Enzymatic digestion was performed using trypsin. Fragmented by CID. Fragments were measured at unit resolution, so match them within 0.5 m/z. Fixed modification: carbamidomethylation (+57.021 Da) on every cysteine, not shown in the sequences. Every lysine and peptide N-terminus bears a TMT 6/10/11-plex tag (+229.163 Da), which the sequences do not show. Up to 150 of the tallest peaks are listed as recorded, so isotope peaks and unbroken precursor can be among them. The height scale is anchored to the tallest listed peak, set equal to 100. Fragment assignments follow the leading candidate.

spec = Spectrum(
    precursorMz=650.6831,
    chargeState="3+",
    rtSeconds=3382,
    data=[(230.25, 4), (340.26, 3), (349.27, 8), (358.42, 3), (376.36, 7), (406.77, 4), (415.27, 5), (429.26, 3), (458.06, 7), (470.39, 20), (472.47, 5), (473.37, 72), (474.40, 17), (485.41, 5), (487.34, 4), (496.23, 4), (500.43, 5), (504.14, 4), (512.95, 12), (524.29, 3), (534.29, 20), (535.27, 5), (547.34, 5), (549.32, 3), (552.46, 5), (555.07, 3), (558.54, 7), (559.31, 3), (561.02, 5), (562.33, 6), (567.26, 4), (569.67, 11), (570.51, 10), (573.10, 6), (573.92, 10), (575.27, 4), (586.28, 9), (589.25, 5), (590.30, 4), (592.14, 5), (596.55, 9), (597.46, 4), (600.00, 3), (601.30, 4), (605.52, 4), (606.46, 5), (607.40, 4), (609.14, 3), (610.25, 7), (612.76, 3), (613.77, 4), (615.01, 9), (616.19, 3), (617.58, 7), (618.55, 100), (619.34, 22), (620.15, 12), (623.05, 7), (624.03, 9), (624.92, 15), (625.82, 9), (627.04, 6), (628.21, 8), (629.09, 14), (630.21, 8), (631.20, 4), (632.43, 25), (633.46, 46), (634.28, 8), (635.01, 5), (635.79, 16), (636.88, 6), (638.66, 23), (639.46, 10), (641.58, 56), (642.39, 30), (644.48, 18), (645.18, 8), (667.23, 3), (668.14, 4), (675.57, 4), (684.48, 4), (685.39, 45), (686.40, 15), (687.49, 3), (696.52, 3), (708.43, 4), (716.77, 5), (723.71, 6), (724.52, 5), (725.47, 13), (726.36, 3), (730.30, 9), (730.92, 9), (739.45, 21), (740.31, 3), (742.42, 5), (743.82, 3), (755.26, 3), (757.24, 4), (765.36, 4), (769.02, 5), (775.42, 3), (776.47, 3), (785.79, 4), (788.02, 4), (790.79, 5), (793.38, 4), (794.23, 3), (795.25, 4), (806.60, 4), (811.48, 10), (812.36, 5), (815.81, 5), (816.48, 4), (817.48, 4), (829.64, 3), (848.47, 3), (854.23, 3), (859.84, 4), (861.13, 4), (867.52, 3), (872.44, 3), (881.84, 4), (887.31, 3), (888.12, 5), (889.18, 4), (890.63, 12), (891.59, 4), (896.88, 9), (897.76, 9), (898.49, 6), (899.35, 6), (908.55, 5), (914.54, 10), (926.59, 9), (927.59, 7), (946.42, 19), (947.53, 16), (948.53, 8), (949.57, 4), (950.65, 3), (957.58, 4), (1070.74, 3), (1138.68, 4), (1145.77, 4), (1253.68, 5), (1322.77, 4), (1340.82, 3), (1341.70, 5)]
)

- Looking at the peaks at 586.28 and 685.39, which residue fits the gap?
  They sit 99.11 apart, and that matches valine (V) (residue mass 99.07).

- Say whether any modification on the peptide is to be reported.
  No, none.

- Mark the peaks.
  376.36 [y1+ +K], 473.37 [y2+ +P], 512.95 [y7++], 633.46 [y10++ +PGS], 586.28 [b3+ +QDL], 685.39 [b4+ +V], 926.59 [b7+ +PGS], 1138.68 [b9+ +PD], 1253.68 [b10+ +D], 1340.82 [b11+ +S], 618.55 [b10-H2O++], 811.48 [a6+], 739.45 [y12++ or b12++], 474.40 [y2+ M+1], 686.40 [b4+ M+1]

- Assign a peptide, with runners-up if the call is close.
  1. QDLVPGSPDDSHPK 0.99